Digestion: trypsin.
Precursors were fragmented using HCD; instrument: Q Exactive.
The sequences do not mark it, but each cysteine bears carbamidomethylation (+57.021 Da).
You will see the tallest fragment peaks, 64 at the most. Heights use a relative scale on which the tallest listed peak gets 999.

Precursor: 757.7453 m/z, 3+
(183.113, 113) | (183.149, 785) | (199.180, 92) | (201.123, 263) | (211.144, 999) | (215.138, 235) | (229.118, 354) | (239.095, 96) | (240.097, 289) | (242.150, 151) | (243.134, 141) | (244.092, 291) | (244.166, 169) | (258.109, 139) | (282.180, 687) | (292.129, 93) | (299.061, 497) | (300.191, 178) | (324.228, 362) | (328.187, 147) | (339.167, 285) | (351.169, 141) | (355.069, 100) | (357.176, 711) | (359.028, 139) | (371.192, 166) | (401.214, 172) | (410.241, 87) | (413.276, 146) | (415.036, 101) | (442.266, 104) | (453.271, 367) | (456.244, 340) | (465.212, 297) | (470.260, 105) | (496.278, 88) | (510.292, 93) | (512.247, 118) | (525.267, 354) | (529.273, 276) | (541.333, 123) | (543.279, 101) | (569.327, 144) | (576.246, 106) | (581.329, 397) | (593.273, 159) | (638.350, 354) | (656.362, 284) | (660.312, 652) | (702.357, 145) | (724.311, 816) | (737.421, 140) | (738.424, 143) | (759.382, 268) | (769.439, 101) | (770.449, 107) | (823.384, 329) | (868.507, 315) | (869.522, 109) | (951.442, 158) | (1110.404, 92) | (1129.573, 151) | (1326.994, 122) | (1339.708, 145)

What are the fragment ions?
351.169: y3; 465.212: y4; 593.273: y5; 724.311: y6; 823.384: y7; 951.442: y8; 702.357: y12 2+; 201.123: b2; 300.191: b3; 413.276: b4; 541.333: b5; 656.362: b6; 769.439: b7; 868.507: b8; 401.214: y4-CH4SO; 529.273: y5-CH4SO; 576.246: y5-NH3; 660.312: y6-CH4SO; 759.382: y7-CH4SO; 1129.573: y10-CH4SO; 1339.708: y12-CH4SO; 183.113: b2-H2O; 282.180: b3-H2O; 638.350: b6-H2O; 324.228: internal-PLL; 328.187: internal-DLV; 357.176: internal-IQD; 371.192: internal-LEQ; 453.271: internal-PLLE; 456.244: internal-VIQD; 470.260: internal-IQDL; 581.329: internal-PLLEQ

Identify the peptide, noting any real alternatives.
ISVIQDLVPLLEQVMQNGM[Oxidation]K
Estimated confidence: confident, 99%
Not ruled out: none